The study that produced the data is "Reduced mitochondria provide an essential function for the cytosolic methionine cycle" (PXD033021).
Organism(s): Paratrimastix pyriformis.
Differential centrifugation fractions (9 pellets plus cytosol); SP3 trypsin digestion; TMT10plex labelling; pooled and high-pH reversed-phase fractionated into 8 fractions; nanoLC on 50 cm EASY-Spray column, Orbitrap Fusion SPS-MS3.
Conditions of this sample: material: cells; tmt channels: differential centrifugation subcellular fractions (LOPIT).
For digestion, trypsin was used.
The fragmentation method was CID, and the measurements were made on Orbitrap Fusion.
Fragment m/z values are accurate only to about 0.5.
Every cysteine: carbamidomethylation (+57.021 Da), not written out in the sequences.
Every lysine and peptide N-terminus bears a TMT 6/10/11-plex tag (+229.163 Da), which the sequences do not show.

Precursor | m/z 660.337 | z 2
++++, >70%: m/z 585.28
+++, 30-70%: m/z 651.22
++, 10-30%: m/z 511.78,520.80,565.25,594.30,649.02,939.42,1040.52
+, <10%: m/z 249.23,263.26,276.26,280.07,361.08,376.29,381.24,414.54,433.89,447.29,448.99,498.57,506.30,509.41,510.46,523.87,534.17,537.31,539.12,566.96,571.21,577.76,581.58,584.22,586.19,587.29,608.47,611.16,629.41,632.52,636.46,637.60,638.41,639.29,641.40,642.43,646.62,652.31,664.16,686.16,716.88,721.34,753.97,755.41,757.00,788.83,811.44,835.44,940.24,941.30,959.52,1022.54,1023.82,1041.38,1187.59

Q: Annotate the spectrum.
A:
m/z 280.07: y2 +FN
m/z 381.24: y3 +T
m/z 755.41: y6 +VFQ
m/z 361.08: b1 +M
m/z 565.25: b3 +GF
m/z 811.44: b5 +VF
m/z 939.42: b6 +Q
m/z 1040.52: b7 +T
m/z 1187.59: b8 +F
m/z 639.29: y5-NH3
m/z 1022.54: b7-H2O
m/z 537.31: a3
m/z 651.22: prec-H2O^2
m/z 940.24: b6 isotope
m/z 1041.38: b7 isotope

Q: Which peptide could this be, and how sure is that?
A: MGFVFQTFN
Chance of being right: 99%

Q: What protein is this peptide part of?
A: ABC transporter H family member 2 (PAPYR_7262, A0ABQ8UHH4), residues 130 to 138.

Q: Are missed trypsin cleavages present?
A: There are none.

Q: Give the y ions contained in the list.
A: y2, y3 and y6.